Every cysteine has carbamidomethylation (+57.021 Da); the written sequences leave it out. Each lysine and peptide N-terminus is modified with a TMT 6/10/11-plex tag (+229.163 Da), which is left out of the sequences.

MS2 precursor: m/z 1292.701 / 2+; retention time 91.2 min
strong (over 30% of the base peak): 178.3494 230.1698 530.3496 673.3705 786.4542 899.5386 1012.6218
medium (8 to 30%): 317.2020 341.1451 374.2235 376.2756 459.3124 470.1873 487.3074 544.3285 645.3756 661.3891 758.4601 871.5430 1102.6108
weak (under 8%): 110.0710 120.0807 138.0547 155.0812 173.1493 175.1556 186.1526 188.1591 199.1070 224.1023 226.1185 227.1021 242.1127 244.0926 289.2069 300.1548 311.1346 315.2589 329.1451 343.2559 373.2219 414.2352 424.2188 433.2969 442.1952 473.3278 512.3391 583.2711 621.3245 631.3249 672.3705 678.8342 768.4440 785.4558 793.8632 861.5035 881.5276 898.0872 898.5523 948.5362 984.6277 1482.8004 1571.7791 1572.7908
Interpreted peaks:
- y1, 376.2756
- y2, 433.2969
- y3, 530.3496
- y4, 661.3891
- y6, 861.5035
- y7, 948.5362
- y9, 1102.6108
- b1, 317.2020
- b2, 374.2235
- b3, 487.3074
- b4, 544.3285
- b5, 673.3705
- b6, 786.4542
- b7, 899.5386
- b8, 1012.6218
- y3-18, 512.3391
- b6-18, 768.4440
- b7-18, 881.5276
- a1, 289.2069
- a3, 459.3124
- a5, 645.3756
- a6, 758.4601
- a7, 871.5430
- a8, 984.6277
- int(PG), 155.0812
- int(PE-28), 199.1070
- int(PGS-18), 224.1023
- int(PE), 227.1021
- int(PGS), 242.1127
- int(LGE), 300.1548
- int(PGSS), 329.1451
- cleaved tag, 230.1698
Best match: SGLGELILPEN(deam)EPGSSIMPGK, probability 90%
Molecular formula: C108[13C]8H192N24[15N]2O37S; Calculated monoisotopic mass: 2583.3872 Da; Explained intensity: 80%; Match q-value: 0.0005; Neutral mass: 2583.387 Da

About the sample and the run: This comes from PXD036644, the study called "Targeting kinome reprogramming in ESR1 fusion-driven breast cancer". The study's record names Homo sapiens and Mus musculus. Conditions of this sample: material: patient-derived xenograft tumor; clinical group: ER-positive breast cancer; fraction: 05. Enzymatic digestion was performed using trypsin. Measured on LTQ Orbitrap (HCD).